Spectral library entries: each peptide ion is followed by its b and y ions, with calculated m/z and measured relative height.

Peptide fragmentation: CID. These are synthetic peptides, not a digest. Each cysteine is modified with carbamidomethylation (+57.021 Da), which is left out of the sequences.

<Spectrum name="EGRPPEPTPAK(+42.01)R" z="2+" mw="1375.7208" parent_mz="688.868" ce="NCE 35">
<mzs>1034.563 624.346 666.321 711.415 343.172 517.785 1202.616 864.421 513.314 595.836 937.510 537.278 840.457 1032.511 345.224 469.259 601.812 614.362 356.211</mzs>
<intensities>100 72 68 66 36 36 18 10 9 6 6 4 4 4 2 2 2 2 1</intensities>
<assignment>"y9" "y11++" "b6" "y6" "b3" "y9++" "b11" "b8" "y4" "y10++" "y8" "b5" "y7" "b10" "y2" "y8++" "b11++" "y5" "y6++"</assignment>
</Spectrum>

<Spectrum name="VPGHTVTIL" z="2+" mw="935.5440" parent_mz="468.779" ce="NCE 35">
<mzs>403.232 805.457 692.373 419.245 591.325 245.186 346.234 445.302 492.257 346.690 391.209 740.430 837.483 197.128 296.166 246.632</mzs>
<intensities>100 61 28 26 17 14 7 7 5 3 3 3 3 2 2 1</intensities>
<assignment>"b8++" "b8" "b7" "y8++" "b6" "y2" "y3" "y4" "b5" "b7++" "b4" "y7" "y8" "b2" "b6++" "b5++"</assignment>
</Spectrum>

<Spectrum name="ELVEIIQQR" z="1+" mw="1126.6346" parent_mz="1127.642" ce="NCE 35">
<mzs>657.404 998.599 584.329 471.245 697.413 786.447 885.515 342.202 544.320 953.530 431.236 825.472</mzs>
<intensities>100 70 26 15 10 8 8 7 7 7 3 3</intensities>
<assignment>"y5" "y8" "b5" "b4" "b6" "y6" "y7" "b3" "y4" "b8" "y3" "b7"</assignment>
</Spectrum>

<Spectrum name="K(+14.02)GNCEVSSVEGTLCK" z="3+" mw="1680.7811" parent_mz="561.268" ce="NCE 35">
<mzs>552.753 707.339 578.297 488.232 768.345 420.228 581.264 631.788 521.275 702.324 490.740 876.388 307.143 474.213 395.182 438.698 447.223 403.707 789.356 975.456 354.173 540.274 603.255 351.666 688.330 806.408 893.440 980.472 302.131 684.810 770.343</mzs>
<intensities>100 67 62 36 21 19 19 16 13 12 11 11 10 9 8 8 8 7 7 7 6 6 6 5 5 5 5 4 3 2 2</intensities>
<assignment>"b10++" "y6" "y5" "b9++" "b14++" "y3" "b11++" "b12++" "y4" "b6" "y9++" "b8" "y2" "b4" "b7++" "b8++" "y8++" "y7++" "b7" "b9" "y6++" "y10++" "b5" "b6++" "b13++" "y7" "y8" "y9" "b5++" "y12++" "y14++"</assignment>
</Spectrum>

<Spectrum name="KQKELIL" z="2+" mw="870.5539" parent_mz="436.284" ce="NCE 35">
<mzs>370.737 740.466 743.466 627.382 245.186 132.102 514.298 615.408 257.161 385.256 314.195 358.270 372.237</mzs>
<intensities>100 18 18 16 9 7 7 7 4 4 3 3 1</intensities>
<assignment>"b6++" "b6" "y6" "b5" "y2" "y1" "b4" "y5" "b2" "b3" "b5++" "y3" "y6++"</assignment>
</Spectrum>

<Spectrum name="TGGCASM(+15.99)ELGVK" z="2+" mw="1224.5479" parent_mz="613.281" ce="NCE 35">
<mzs>779.397 850.434 534.198 303.203 505.736 562.757 1079.450 692.365 923.360 416.287 376.129 447.166 545.329 1010.465 1067.486 810.276 980.381 216.098 246.181 1124.507 681.233 425.721</mzs>
<intensities>100 95 59 44 35 34 34 24 24 22 18 18 16 9 9 7 6 5 4 3 2 1</intensities>
<assignment>"y7" "y8" "b6" "y3" "y9++" "y11++" "b11" "y6" "b9" "y4" "b4" "b5" "y5" "y9" "y10" "b8" "b10" "b3" "y2" "y11" "b7" "y8++"</assignment>
</Spectrum>

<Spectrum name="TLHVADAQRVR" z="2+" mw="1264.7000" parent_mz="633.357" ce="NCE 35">
<mzs>352.198 526.291 451.266 1091.596 815.448 522.303 744.411 496.767 914.517 992.527 582.833 274.187 558.347 457.762 546.301 629.384 430.288 315.196 708.367 637.330 836.426 372.709 408.228 1051.576</mzs>
<intensities>100 62 41 39 30 21 21 20 20 20 12 11 11 9 9 9 8 6 6 5 5 3 3 3</intensities>
<assignment>"b3" "y9++" "b4" "b10" "y7" "b5" "y6" "b9++" "y8" "b9" "y10++" "y2" "y4" "y8++" "b10++" "y5" "y3" "y5++" "b7" "b6" "b8" "y6++" "y7++" "y9"</assignment>
</Spectrum>